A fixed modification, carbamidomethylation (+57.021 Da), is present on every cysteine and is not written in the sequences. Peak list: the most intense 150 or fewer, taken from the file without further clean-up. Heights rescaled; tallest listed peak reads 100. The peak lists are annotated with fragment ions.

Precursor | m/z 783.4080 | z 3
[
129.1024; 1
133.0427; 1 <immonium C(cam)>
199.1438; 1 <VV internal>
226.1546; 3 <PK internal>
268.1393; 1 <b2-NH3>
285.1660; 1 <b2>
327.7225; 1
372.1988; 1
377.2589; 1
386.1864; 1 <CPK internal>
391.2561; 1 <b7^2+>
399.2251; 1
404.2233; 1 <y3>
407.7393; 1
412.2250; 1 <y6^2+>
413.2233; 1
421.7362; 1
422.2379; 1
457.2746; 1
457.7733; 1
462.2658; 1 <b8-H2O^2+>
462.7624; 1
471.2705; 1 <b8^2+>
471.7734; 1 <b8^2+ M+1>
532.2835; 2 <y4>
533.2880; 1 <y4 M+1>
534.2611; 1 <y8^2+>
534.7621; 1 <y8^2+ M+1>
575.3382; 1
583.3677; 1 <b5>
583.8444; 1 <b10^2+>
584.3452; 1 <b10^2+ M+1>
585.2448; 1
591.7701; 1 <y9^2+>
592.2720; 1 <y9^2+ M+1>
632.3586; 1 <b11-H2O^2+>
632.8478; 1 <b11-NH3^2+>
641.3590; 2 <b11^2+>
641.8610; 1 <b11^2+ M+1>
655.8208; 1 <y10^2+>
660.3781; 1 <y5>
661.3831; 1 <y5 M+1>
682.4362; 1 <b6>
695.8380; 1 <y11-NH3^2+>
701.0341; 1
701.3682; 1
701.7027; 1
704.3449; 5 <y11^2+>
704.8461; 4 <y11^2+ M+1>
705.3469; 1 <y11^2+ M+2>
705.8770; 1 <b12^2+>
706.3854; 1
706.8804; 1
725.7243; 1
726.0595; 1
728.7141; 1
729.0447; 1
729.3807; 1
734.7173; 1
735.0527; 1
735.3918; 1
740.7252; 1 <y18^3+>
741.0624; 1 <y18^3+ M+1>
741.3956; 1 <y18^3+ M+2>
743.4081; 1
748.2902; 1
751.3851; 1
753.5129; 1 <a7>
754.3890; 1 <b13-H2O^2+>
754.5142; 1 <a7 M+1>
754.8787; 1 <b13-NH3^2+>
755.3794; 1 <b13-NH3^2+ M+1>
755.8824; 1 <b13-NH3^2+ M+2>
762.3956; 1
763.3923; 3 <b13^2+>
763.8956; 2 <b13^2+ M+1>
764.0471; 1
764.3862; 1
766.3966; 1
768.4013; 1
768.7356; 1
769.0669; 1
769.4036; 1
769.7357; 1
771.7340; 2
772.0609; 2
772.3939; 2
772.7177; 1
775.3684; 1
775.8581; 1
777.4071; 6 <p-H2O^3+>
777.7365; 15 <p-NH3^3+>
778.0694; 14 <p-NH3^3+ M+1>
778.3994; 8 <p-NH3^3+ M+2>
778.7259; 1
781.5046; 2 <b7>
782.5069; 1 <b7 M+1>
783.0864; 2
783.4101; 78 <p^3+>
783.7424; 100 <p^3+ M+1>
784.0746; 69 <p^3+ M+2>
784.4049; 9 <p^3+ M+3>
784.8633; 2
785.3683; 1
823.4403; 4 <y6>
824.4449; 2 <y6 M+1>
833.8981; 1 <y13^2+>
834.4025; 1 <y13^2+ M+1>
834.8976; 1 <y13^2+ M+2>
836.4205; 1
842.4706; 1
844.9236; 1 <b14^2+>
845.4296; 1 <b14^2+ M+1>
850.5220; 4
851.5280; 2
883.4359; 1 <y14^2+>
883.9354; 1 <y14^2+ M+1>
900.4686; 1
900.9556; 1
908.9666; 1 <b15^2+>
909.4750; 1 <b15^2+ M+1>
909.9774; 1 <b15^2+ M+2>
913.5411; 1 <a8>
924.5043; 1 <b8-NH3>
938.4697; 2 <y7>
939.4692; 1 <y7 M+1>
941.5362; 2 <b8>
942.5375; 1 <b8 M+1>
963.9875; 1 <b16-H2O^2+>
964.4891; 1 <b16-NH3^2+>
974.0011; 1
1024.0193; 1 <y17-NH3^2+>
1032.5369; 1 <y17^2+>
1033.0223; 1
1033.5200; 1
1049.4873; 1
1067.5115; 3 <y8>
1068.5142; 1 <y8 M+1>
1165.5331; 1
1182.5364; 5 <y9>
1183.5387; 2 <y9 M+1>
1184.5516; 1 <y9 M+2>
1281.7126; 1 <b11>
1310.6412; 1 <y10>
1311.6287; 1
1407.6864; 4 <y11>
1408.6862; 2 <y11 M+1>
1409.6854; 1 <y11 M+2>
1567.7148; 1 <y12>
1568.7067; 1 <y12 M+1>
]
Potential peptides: {"QRKAVVVCPKDEDYKQRTQ": 0.95}
Modified residues: only the fixed ones | Formula: C99H166N32O32S | Monoisotopic mass: 2347.2067 Da | Explained intensity: 90% | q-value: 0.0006 | Protein match: Heterogeneous nuclear ribonucleoprotein U (HNRNPU, Q00839) | Protein positions: 600-618 | Specificity: one end was not made by the enzyme

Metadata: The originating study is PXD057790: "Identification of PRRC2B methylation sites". Source organism: Homo sapiens. Recorded for this sample: strain: HEK 293T; extract: chymotrypsin digest. The digest was prepared with chymotrypsin. Mass spectrometer: Q Exactive. Fragmentation method: HCD.